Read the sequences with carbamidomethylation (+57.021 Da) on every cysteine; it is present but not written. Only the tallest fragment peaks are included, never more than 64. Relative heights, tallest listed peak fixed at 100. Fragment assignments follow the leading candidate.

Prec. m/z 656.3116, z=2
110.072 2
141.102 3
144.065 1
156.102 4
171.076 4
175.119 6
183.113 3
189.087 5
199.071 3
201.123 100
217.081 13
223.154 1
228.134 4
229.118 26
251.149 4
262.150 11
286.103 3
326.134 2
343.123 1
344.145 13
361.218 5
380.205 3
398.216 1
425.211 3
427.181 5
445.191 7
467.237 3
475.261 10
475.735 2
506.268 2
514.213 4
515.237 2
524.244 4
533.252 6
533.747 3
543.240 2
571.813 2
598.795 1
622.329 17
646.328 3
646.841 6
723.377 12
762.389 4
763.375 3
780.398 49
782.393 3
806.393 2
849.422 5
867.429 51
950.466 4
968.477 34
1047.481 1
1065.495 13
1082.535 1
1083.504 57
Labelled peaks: 171.076 -> int. TS-H2O | 175.119 -> y(1) | 189.087 -> int. TS | 199.071 -> int. DT-H2O | 201.123 -> a(2) | 217.081 -> int. DT | 229.118 -> b(2) | 262.150 -> y(2) | 326.134 -> b(3)-H2O | 344.145 -> b(3) | 361.218 -> y(3) | 425.211 -> y(8)-H2O^2+ | 427.181 -> b(4)-H2O | 445.191 -> b(4) | 475.261 -> y(4) | 475.735 -> y(9)-H2O^2+ | 514.213 -> b(5)-H2O | 533.252 -> y(10)-H2O^2+ | 533.747 -> y(10)-NH3^2+ | 598.795 -> y(11)^2+ | 622.329 -> y(5) | 723.377 -> y(6) | 762.389 -> y(7)-H2O | 763.375 -> y(7)-NH3 | 780.398 -> y(7) | 849.422 -> y(8)-H2O | 867.429 -> y(8) | 950.466 -> y(9)-H2O | 968.477 -> y(9) | 1065.495 -> y(10)-H2O | 1083.504 -> y(10)
Likeliest peptide: DIDTSGTFNVSR 0.99
Mods: none
Share of listed intensity explained: 89%
Backbone bonds with an ion: 11 of 11
From protein: Peroxisomal 2,4-dienoyl-CoA reductase [(3E)-enoyl-CoA-producing] (DECR2, Q9NUI1)
Organism: Homo sapiens
Residues whose order the peaks leave open: none

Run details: The sample derives from Homo sapiens. Fragmentation method: HCD.